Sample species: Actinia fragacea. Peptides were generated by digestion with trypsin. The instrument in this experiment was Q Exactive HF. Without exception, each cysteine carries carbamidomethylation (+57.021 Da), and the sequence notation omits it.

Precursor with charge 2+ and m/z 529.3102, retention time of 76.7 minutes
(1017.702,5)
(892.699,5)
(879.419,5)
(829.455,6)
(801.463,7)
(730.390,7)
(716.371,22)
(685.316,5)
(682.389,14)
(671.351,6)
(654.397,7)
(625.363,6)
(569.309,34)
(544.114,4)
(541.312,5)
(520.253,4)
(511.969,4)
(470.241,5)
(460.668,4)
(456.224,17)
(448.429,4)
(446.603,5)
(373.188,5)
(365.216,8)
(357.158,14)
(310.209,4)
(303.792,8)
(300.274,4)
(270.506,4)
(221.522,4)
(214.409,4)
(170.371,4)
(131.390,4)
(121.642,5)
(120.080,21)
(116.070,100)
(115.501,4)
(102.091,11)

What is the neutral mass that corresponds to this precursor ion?
Neutral mass = 2 × (m/z − 1.00728) = 1056.606 Da.

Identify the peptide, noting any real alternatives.
IPVCVLFLP
Chance of being right: 99%

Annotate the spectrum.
{"y1": 116.070, "b3": 310.209, "b4": 470.241, "b5": 569.309, "b6": 682.389, "b7": 829.455, "a5": 541.312, "a6": 654.397, "a7": 801.463, "internal-PVC": 357.158, "internal-CVL": 373.188, "internal-PVCV": 456.224, "internal-CVLF": 520.253, "internal-PVCVLF": 716.371, "immonium F": 120.080}

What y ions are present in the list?
y1.